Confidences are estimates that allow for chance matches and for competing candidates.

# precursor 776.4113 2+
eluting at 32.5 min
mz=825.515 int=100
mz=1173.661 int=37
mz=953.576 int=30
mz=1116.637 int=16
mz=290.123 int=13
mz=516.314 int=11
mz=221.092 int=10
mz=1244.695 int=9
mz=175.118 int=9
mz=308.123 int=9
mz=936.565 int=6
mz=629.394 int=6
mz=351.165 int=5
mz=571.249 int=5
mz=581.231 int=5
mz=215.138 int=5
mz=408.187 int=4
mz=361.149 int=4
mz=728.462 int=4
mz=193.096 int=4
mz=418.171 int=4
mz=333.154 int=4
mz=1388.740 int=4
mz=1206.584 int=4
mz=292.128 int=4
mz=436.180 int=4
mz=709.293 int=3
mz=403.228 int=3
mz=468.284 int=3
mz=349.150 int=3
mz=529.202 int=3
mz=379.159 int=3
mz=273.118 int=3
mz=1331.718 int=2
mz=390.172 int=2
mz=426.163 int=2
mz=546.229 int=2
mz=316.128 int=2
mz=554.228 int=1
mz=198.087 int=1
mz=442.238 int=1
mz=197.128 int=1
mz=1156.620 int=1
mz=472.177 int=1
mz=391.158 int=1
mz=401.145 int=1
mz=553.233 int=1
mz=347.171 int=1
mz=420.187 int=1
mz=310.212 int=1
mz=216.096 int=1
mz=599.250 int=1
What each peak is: y1 +R (175.118), y3 +ID (403.228), y4 +L (516.314), y5 +I (629.394), y6 +V (728.462), y7 +P (825.515), y8 +Q (953.576), y9 +Y (1116.637), y10 +G (1173.661), y11 +A (1244.695), y12 +S (1331.718), y13 +G (1388.740), b2 +YG (221.092), b3 +S (308.123), b4 +A (379.159), b5 +G (436.180), y2-NH3 (273.118), y8-H2O^2+ (468.284), b4-H2O (361.149), b5-H2O (418.171), b6-H2O (581.231), b7-H2O (709.293), a2 (193.096), a4 (351.165), a5 (408.187), int PV (197.128), int GSA-H2O (198.087), int GSA (216.096), int YQ (292.128), int PVI (310.212), int GYQ (349.150), int AGYQ (420.187)
Ranking: {"YGSAGYQPVILIDR": "high, 99%"}
Mods: none; Molecular formula: C71H110N18O21; Backbone bonds with an ion: 12 of 13; Residues whose order the peaks leave open: I12-D13

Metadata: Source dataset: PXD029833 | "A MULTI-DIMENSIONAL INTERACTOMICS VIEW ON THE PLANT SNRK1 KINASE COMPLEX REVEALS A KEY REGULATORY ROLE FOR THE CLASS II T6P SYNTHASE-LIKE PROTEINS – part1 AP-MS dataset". The sample comes from Arabidopsis thaliana. Protein cleavage by trypsin.